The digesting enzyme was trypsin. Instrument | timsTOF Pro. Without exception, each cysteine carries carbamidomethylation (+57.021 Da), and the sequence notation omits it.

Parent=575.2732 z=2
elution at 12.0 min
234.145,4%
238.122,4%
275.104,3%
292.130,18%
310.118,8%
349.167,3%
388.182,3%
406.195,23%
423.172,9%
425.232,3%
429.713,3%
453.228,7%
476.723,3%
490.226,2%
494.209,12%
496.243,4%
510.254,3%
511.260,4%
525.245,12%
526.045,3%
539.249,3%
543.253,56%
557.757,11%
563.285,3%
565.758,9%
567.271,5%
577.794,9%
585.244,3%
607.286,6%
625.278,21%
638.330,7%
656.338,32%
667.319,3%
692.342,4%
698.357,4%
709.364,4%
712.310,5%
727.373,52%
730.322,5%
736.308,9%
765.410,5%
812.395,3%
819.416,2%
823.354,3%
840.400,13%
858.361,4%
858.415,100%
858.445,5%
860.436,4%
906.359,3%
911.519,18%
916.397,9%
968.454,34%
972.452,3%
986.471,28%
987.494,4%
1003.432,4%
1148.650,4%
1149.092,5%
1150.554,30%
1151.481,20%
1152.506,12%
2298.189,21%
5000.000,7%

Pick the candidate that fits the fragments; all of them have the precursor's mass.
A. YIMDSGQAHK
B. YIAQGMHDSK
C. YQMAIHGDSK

C. The matched b and y ions number 2 for A, 5 for B and 15 for C.

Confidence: 99%
Marked peaks:
mz,ion
234.15,y(2)
349.17,y(3)
406.20,y(4)
543.25,y(5)
656.34,y(6)
727.37,y(7)
858.42,y(8)
429.71,y(8)^2+
986.47,y(9)
292.13,b(2)
423.17,b(3)
494.21,b(4)
607.29,b(5)
916.40,b(8)
1003.43,b(9)
388.18,y(4)-H2O
525.25,y(5)-H2O
638.33,y(6)-H2O
709.36,y(7)-H2O
840.40,y(8)-H2O
968.45,y(9)-H2O
275.10,b(2)-NH3
453.23,internal MAIH